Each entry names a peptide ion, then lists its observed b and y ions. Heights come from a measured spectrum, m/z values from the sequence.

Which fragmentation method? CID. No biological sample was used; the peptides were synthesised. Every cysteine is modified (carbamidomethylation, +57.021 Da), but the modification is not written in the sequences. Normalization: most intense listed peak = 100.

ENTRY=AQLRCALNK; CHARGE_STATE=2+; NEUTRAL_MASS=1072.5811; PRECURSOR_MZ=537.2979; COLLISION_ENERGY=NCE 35
200.10 : 10 (b2)
261.16 : 31 (y2)
313.19 : 2 (b3)
374.24 : 9 (y3)
407.22 : 3 (b7++)
437.75 : 9 (y7++)
445.28 : 6 (y4)
464.25 : 7 (b8++)
469.29 : 10 (b4)
605.31 : 7 (y5)
629.32 : 9 (b5)
700.36 : 35 (b6)
761.41 : 10 (y6)
813.44 : 100 (b7)
874.49 : 18 (y7)
927.48 : 72 (b8)
END

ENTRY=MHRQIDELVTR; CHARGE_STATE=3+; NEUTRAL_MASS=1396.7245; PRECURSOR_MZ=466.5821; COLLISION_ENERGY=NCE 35
175.12 : 4 (y1)
213.11 : 2 (b3++)
244.66 : 4 (y4++)
269.11 : 20 (b2)
276.17 : 12 (y2)
277.14 : 9 (b4++)
309.18 : 2 (y5++)
333.68 : 22 (b5++)
375.24 : 43 (y3)
391.19 : 75 (b6++)
423.24 : 72 (y7++)
425.21 : 5 (b3)
455.71 : 36 (b7++)
487.27 : 3 (y8++)
488.32 : 25 (y4)
512.26 : 42 (b8++)
553.27 : 5 (b4)
561.79 : 9 (b9++)
565.32 : 85 (y9++)
612.31 : 4 (b10++)
617.36 : 41 (y5)
633.85 : 100 (y10++)
666.35 : 4 (b5)
732.39 : 24 (y6)
781.38 : 3 (b6)
845.47 : 2 (y7)
910.42 : 3 (b7)
1023.50 : 1 (b8)
END

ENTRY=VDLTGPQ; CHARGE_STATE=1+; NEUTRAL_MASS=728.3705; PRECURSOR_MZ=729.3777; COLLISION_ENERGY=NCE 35
244.13 : 100 (y2)
301.15 : 78 (y3)
402.20 : 61 (y4)
429.23 : 7 (b4)
486.26 : 19 (b5)
515.28 : 42 (y5)
583.31 : 36 (b6)
630.31 : 9 (y6)
END

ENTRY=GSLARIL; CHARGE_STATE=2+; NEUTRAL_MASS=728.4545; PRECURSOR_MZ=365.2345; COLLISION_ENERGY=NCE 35
132.10 : 8 (y1)
145.06 : 15 (b2)
245.19 : 6 (y2)
258.14 : 15 (b3)
293.21 : 96 (y5++)
299.69 : 6 (b6++)
329.18 : 17 (b4)
336.72 : 10 (y6++)
401.29 : 29 (y3)
472.32 : 100 (y4)
485.28 : 10 (b5)
585.41 : 50 (y5)
598.37 : 29 (b6)
END

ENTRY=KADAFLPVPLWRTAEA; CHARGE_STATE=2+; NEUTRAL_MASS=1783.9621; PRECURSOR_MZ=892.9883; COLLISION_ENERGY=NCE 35
315.17 : 3 (b3)
386.20 : 1 (b4)
533.27 : 5 (b5)
547.28 : 4 (y5)
619.85 : 3 (b11++)
646.36 : 31 (b6)
733.36 : 3 (y6)
743.41 : 2 (b7)
748.42 : 2 (b13++)
783.94 : 6 (b14++)
842.48 : 17 (b8)
848.46 : 16 (b15++)
943.50 : 31 (y8)
1042.57 : 3 (y9)
1052.61 : 3 (b10)
1139.62 : 100 (y10)
1238.69 : 2 (b11)
1252.70 : 17 (y11)
1399.77 : 5 (y12)
1470.81 : 5 (y13)
1585.84 : 2 (y14)
1656.87 : 1 (y15)
END

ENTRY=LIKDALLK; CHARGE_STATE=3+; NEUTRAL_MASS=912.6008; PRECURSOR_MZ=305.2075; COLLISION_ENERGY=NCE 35
147.11 : 7 (y1)
187.14 : 5 (y3++)
227.18 : 24 (b2)
235.65 : 7 (b4++)
260.20 : 31 (y2)
271.17 : 7 (b5++)
327.71 : 7 (b6++)
344.22 : 87 (y6++)
373.28 : 9 (y3)
384.25 : 1 (b7++)
400.77 : 100 (y7++)
444.32 : 4 (y4)
470.30 : 2 (b4)
541.33 : 8 (b5)
559.34 : 5 (y5)
END

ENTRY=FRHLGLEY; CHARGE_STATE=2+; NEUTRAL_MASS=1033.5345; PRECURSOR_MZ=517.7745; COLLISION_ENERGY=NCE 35
182.08 : 6 (y1)
304.18 : 5 (b2)
306.17 : 2 (b5++)
311.12 : 4 (y2)
362.72 : 12 (b6++)
424.21 : 2 (y3)
427.24 : 100 (b7++)
441.24 : 4 (b3)
481.23 : 2 (y4)
554.32 : 17 (b4)
594.31 : 2 (y5)
611.34 : 9 (b5)
724.43 : 22 (b6)
731.37 : 4 (y6)
853.47 : 11 (b7)
END

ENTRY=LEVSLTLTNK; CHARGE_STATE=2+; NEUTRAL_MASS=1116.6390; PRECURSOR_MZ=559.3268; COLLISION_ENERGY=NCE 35
243.13 : 47 (b2)
261.16 : 3 (y2)
342.20 : 13 (b3)
362.20 : 12 (y3)
429.23 : 8 (b4)
438.26 : 7 (y8++)
475.29 : 12 (y4)
542.32 : 14 (b5)
576.34 : 35 (y5)
643.37 : 5 (b6)
689.42 : 15 (y6)
756.45 : 5 (b7)
776.45 : 59 (y7)
857.50 : 7 (b8)
875.52 : 100 (y8)
1004.56 : 4 (y9)
END

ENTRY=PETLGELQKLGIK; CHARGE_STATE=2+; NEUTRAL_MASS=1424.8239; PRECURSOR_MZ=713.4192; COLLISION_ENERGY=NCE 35
227.10 : 12 (b2)
260.20 : 2 (y2)
317.22 : 17 (y3)
328.15 : 25 (b3)
430.30 : 31 (y4)
441.23 : 8 (b4)
493.31 : 8 (y9++)
498.26 : 3 (b5)
549.85 : 4 (y10++)
555.31 : 2 (b10++)
558.40 : 19 (y5)
583.82 : 4 (b11++)
600.37 : 100 (y11++)
627.30 : 21 (b6)
640.37 : 3 (b12++)
664.89 : 24 (y12++)
686.46 : 29 (y6)
740.38 : 8 (b7)
799.54 : 40 (y7)
868.44 : 14 (b8)
928.58 : 19 (y8)
985.60 : 98 (y9)
996.54 : 14 (b9)
1098.69 : 24 (y10)
1109.62 : 19 (b10)
1166.64 : 9 (b11)
1199.74 : 32 (y11)
1279.73 : 20 (b12)
1328.78 : 3 (y12)
END